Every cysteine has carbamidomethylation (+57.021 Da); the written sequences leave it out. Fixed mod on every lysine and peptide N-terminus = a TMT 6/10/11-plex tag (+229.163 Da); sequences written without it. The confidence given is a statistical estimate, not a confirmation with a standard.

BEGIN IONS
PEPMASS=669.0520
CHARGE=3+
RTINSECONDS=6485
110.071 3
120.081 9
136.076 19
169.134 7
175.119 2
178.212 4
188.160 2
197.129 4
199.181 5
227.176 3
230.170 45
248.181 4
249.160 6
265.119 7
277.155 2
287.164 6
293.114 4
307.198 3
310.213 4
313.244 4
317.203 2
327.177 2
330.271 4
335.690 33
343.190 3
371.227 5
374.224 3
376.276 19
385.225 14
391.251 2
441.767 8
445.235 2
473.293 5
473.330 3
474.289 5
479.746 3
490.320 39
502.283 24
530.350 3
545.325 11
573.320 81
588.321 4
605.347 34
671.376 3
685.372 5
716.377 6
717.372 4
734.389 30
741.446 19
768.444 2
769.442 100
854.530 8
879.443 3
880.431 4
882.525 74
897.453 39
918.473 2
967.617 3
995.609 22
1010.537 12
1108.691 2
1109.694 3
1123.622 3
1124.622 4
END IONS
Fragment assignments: 376.276 (y1), 490.320 (y2), 605.347 (y3), 734.389 (y4), 897.453 (y5), 1010.537 (y6), 1123.622 (y7), 317.203 (b1), 374.224 (b2), 502.283 (b3), 573.320 (b4), 769.442 (b6), 882.525 (b7), 995.609 (b8), 1108.691 (b9), 473.293 (y2-NH3), 588.321 (y3-NH3), 716.377 (y4-H2O), 879.443 (y5-H2O), 880.431 (y5-NH3), 474.289 (a3), 545.325 (a4), 741.446 (a6), 854.530 (a7), 967.617 (a8), 169.134 (PV-CO internal), 197.129 (PV internal), 199.181 (LI-CO internal), 227.176 (LI internal), 249.160 (IY-CO internal), 265.119 (YE-CO internal), 277.155 (IY internal), 293.114 (YE internal), 310.213 (PVL internal), 136.076 (imm(Y)), 230.170 (whole tag), 1124.622 (y7 13C)
Candidate: SGQAPVLIIYEDNK
Match probability: 99%
Could also be: none close
Modified residues: only the fixed ones
Molecular formula: C85[13C]8H151N19[15N]2O27
Matched intensity: 83%
Backbone bonds with an ion: 12 of 13
Source protein: Ig lambda variable (A0A291NHA8)
Residues: 58-71
Precursor neutral mass: 2004.134 Da
Residues the ladder does not order: P5-V6

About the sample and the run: Derived from Felis catus. The digest was prepared with trypsin. Analysis was carried out on Orbitrap Fusion Lumos.